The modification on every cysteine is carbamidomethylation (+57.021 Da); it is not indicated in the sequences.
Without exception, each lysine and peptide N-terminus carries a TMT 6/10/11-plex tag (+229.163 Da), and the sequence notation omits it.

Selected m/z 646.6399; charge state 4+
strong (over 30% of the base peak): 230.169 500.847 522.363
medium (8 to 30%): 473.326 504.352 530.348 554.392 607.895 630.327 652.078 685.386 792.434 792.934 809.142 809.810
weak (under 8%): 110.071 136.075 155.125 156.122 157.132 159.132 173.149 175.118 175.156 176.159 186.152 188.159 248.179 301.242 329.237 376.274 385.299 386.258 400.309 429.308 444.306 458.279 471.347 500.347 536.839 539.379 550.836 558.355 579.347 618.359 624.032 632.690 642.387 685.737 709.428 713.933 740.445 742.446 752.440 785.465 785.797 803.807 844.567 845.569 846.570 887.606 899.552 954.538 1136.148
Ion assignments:
y1: 376.274
y2: 473.326
y3: 530.348
y4: 887.606
y4++: 444.306
y5++: 500.847
y6++: 558.355
y7++: 607.895
y9++: 713.933
y10++: 742.446
y12+++: 652.078
y14+++: 709.428
y15+++: 752.440
b1: 329.237
b2: 458.279
b4: 630.327
b6++: 550.836
b7++: 579.347
b9++: 685.386
b11++: 792.434
a1: 301.242
prec-NH3++++: 642.387
tag ion: 230.169
b11++ isotope: 792.934
Candidate: VEGDLKGPDVDIKGPK, probability 0.99
PTMs: only the fixed ones
Precursor mass error: -5.8 ppm
Bond coverage: 12 of 15
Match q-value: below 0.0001
Protein's organism: Mus musculus
Stretches of unproven order: G3-D4, L5-K6, P8-D9

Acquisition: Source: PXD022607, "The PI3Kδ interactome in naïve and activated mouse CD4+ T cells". Source species: Mus musculus. Sample conditions: material: CD4+ T cell blasts; extract: streptavidin affinity purification; mixed: p110δ-AviTag vs control pull-down, unstimulated vs TCR-stimulated. Peptides were generated by digestion with trypsin. For these measurements the instrument was Q Exactive Plus and fragmentation was done by HCD.